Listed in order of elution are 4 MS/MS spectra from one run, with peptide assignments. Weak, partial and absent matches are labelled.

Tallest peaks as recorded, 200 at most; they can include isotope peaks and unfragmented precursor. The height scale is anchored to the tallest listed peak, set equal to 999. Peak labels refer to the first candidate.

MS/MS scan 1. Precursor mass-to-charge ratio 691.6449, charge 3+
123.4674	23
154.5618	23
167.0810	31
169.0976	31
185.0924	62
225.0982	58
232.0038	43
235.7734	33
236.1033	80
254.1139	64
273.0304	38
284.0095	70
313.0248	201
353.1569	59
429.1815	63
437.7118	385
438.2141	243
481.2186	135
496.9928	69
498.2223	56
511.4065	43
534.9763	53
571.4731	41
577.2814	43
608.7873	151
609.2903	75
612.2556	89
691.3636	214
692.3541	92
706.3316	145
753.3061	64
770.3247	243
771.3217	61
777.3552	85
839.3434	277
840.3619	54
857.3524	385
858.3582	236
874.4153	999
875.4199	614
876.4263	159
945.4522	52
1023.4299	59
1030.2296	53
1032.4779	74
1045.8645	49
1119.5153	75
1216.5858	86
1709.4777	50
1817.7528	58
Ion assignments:
int(SP-H2O) 167.0810
int(AP) 169.0976
int(SP) 185.0924
b2 225.0982
b3 353.1569
b8²⁺ 429.1815
y8²⁺ 437.7118
y8²⁺ iso1 438.2141
b4 481.2186
int(PAEEA) 498.2223
y5 577.2814
y12²⁺ 608.7873
y12²⁺ iso1 609.2903
b5 612.2556
y6 706.3316
b7 770.3247
b7 iso1 771.3217
y7 777.3552
b8-H2O 839.3434
b8 857.3524
b8 iso1 858.3582
y8 874.4153
y8 iso1 875.4199
y8 iso2 876.4263
y9 945.4522
b10-H2O 1023.4299
y10 1032.4779
y11 1119.5153
Best hit: SHQQMSASPSSAPAEEATEK
Probability: 99%
Also possible: n/a
Theoretical neutral mass: 2071.9117 Da | Order not fixed by the main ion series: S1-H2, S6-A7, E16-K20

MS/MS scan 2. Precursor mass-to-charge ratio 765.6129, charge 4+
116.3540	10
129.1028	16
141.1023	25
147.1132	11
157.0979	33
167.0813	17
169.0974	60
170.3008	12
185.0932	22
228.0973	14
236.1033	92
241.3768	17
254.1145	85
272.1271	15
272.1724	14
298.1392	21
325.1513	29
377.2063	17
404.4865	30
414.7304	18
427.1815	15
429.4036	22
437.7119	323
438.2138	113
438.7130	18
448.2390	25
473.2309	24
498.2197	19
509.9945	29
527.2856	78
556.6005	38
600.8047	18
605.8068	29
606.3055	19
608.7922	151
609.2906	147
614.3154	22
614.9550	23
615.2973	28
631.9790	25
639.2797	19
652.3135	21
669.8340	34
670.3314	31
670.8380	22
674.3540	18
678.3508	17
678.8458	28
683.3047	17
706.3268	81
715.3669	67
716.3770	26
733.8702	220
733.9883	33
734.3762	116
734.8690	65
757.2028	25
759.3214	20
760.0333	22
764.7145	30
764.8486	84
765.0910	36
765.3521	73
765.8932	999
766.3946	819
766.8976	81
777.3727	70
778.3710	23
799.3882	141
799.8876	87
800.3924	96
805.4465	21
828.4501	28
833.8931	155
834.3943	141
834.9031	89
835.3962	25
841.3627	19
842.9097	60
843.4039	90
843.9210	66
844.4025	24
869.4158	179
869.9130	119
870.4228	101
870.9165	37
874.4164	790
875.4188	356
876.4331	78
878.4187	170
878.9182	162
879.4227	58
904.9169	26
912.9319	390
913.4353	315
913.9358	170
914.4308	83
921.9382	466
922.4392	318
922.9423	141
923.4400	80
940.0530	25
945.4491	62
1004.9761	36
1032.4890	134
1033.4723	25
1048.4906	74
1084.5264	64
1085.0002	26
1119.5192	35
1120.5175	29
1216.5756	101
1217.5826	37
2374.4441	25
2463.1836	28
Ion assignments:
y1-H2O 129.1028
y1 147.1132
int(SPS-H2O) 254.1145
int(SPS) 272.1271
int(PAE) 298.1392
y3 377.2063
int(PAEE) 427.1815
y8²⁺ 437.7119
y8²⁺ iso1 438.2138
y8²⁺ iso2 438.7130
y4 448.2390
y9²⁺ 473.2309
int(PAEEA) 498.2197
y12²⁺ 608.7922
y12²⁺ iso1 609.2906
b5 615.2973
y13²⁺ 652.3135
y6 706.3268
y7 777.3727
y7 iso1 778.3710
b15²⁺ 843.4039
y8 874.4164
y8 iso1 875.4188
y9 945.4491
y10 1032.4890
b21-NH3²⁺ 1085.0002
y11 1119.5192
y11 iso1 1120.5175
y12 1216.5756
y12 iso1 1217.5826
Best hit: (+42.01)-KLEDSTITGSHQQMSASPSSAPAEEATEK
Probability: 90%
Also possible: n/a
Theoretical neutral mass: 3058.4037 Da | Order not fixed by the main ion series: K1-S5, T6-S15, T27-E28

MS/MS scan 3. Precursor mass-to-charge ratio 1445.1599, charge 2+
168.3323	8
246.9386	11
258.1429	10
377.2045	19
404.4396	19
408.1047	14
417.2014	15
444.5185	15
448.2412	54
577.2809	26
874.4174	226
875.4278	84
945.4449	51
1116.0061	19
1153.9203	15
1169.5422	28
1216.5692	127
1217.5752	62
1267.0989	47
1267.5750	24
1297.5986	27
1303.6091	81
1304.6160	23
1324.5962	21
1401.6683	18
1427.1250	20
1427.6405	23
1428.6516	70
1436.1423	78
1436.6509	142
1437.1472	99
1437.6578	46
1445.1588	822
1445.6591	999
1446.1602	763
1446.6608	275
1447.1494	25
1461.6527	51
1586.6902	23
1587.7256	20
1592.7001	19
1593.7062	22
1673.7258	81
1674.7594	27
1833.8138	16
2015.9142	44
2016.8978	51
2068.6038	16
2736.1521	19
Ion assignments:
y2-H2O 258.1429
y3 377.2045
y4 448.2412
y5 577.2809
y8 874.4174
y8 iso1 875.4278
y9 945.4449
y22²⁺ 1116.0061
b11 1169.5422
y12 1216.5692
y12 iso1 1217.5752
b12 1297.5986
y13 1303.6091
y13 iso1 1304.6160
b13 1428.6516
prec-H2O²⁺ 1436.1423
prec-H2O²⁺ iso1 1436.6509
prec-H2O²⁺ iso2 1437.1472
prec-H2O²⁺ iso3 1437.6578
prec²⁺ 1445.1588
prec²⁺ iso1 1445.6591
prec²⁺ iso2 1446.1602
prec²⁺ iso3 1446.6608
y15 1461.6527
b15 1586.6902
y16 1592.7001
y16 iso1 1593.7062
b16 1673.7258
b20 2015.9142
Best hit: LEDSTITGSHQQMSASPSSAPAEEATEK
Probability: 90%
Also possible: n/a
Theoretical neutral mass: 2888.2982 Da | Order not fixed by the main ion series: L1-I6, T7-Q11, S14-A15, P17-S19, P21-E23, T26-K28

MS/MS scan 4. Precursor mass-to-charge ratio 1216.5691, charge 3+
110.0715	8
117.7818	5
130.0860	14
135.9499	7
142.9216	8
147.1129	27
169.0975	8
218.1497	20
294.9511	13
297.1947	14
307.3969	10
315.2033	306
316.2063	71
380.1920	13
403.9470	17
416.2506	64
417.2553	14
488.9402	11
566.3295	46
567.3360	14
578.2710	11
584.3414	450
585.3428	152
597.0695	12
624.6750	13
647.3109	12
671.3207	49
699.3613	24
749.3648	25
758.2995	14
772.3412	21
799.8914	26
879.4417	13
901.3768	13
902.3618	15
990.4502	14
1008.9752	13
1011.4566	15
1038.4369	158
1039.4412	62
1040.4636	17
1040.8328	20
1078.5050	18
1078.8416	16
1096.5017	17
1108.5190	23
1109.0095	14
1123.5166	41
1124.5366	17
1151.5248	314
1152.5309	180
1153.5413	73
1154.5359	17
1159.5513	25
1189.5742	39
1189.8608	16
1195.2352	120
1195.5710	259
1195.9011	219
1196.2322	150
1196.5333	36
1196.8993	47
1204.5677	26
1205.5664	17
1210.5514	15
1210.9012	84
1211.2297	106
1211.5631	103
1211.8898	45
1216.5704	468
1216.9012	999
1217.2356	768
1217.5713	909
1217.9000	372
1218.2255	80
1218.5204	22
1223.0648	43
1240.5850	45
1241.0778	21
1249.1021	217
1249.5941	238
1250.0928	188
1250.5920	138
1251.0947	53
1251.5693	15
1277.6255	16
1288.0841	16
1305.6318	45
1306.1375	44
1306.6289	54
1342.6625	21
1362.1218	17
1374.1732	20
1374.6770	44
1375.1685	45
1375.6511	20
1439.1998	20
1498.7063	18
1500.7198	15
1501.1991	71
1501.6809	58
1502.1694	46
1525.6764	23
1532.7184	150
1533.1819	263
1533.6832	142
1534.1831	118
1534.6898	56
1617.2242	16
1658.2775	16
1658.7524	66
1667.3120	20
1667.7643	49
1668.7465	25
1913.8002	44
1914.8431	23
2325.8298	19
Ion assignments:
imm(H) 110.0715
y1-NH3 130.0860
y1 147.1129
int(PA) 169.0975
y2 218.1497
y3-H2O 297.1947
y3 315.2033
y3 iso1 316.2063
int(EHL) 380.1920
y4 416.2506
y4 iso1 417.2553
y6-H2O 566.3295
y6-H2O iso1 567.3360
y6 584.3414
y6 iso1 585.3428
y12²⁺ 671.3207
y7 699.3613
y14²⁺ 749.3648
b7 772.3412
y15²⁺ 799.8914
b8 901.3768
b9 1038.4369
b9 iso1 1039.4412
b10 1151.5248
b10 iso1 1152.5309
b10 iso2 1153.5413
b10 iso3 1154.5359
prec-CH4SO³⁺ 1195.2352
prec-CH4SO³⁺ iso1 1195.5710
prec-CH4SO³⁺ iso2 1195.9011
prec-CH4SO³⁺ iso3 1196.2322
y11 1204.5677
y11 iso1 1205.5664
prec-H2O³⁺ 1210.5514
prec-NH3³⁺ 1210.9012
prec-NH3³⁺ iso1 1211.2297
prec-NH3³⁺ iso2 1211.5631
prec-NH3³⁺ iso3 1211.8898
prec³⁺ 1216.5704
prec³⁺ iso1 1216.9012
prec³⁺ iso2 1217.2356
prec³⁺ iso3 1217.5713
y24-NH3²⁺ 1240.5850
y24-NH3²⁺ iso1 1241.0778
y24²⁺ 1249.1021
y24²⁺ iso1 1249.5941
y24²⁺ iso2 1250.0928
y24²⁺ iso3 1250.5920
y12-CH4SO 1277.6255
b24²⁺ 1288.0841
y25²⁺ 1305.6318
y25²⁺ iso1 1306.1375
y25²⁺ iso2 1306.6289
y26²⁺ 1374.1732
y26²⁺ iso1 1374.6770
y26²⁺ iso2 1375.1685
b31-NH3²⁺ 1658.7524
Best hit: GDLEDLEEHLPGQTVSEEATGVHMM(+15.99)QVDPATPAK
Probability: 70%
Also possible: GDLEDLEEHLPGQTVSEEATGVHM(+15.99)MQVDPATPAK (confidence 15%)

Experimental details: The sample under study is from Homo sapiens. Fragmentation used: HCD.